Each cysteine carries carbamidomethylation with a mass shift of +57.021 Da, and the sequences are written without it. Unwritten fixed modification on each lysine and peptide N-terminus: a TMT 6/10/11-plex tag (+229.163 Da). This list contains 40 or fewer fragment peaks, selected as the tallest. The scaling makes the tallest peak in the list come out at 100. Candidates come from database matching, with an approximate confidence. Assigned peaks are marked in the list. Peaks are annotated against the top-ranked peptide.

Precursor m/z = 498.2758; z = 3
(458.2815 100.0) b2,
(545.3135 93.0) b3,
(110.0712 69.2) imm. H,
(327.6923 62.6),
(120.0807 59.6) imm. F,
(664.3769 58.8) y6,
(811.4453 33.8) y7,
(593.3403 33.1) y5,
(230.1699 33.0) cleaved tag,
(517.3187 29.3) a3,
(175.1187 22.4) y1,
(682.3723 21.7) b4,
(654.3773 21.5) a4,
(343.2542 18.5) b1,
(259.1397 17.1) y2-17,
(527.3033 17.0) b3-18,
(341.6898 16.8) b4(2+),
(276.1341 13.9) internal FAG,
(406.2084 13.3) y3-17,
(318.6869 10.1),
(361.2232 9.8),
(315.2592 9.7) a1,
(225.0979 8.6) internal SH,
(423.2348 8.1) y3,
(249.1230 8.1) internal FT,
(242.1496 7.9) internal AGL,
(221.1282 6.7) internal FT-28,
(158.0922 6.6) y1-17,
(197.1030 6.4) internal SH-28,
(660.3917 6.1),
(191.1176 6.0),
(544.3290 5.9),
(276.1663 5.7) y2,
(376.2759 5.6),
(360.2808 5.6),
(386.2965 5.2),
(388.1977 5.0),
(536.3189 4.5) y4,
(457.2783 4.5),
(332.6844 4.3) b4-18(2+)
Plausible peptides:
* LDSHFAGLFTR [0.99]
Mass error: +1.2 ppm
Bond coverage: 10 of 10
Precursor neutral mass: 1491.806 Da

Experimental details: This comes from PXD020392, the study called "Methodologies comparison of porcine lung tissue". Species: Sus scrofa domesticus. Experimental condition: material: lung tissue; tmt mix: control and hydrogen sulfide inhalation lung samples; fraction: fraction 4. Enzyme used for proteolysis: trypsin. Spectra were acquired by HCD fragmentation; the instrument was Orbitrap Fusion Lumos.